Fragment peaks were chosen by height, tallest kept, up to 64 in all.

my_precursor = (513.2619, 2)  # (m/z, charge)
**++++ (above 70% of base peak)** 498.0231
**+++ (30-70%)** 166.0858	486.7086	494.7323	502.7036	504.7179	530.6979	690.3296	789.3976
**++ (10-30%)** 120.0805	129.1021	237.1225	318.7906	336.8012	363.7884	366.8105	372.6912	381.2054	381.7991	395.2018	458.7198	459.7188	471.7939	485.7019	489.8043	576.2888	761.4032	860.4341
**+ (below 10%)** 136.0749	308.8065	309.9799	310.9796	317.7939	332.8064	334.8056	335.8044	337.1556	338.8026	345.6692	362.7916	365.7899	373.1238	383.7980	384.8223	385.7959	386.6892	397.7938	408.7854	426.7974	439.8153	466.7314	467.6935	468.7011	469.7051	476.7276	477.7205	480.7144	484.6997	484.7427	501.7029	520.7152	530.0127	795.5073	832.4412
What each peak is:
ion	m/z
F immonium	120.0805
Y immonium	136.0749
y1	166.0858
y2	237.1225
b6-NH3^2+	337.1556
b6^2+	345.6692
b7-NH3^2+	386.6892
b7^2+	395.2018
b5	576.2888
b6	690.3296
a7	761.4032
b7	789.3976
a8	832.4412
b8	860.4341
Possible sequences:
* GRYAQNVAF, 0.99
Mods: none | Formula: C46H68N14O13 | Bond coverage: 4 of 8 | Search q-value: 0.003 | Protein's organism: Homo sapiens | Precursor neutral mass: 1024.509 Da | Order not shown by the fragments: G1-Q5

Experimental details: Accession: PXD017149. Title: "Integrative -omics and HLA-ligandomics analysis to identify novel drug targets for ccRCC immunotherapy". The biological source of the sample is Homo sapiens. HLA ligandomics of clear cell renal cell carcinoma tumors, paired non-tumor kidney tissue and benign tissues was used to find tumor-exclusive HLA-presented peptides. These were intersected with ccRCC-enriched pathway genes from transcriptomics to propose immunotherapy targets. Sample conditions: material: tumor tissue; clinical group: clear cell renal cell carcinoma; extract: HLA class I peptides (W6/32 immunoprecipitation). Protease digestion: not performed. Measured on LTQ Orbitrap (HCD).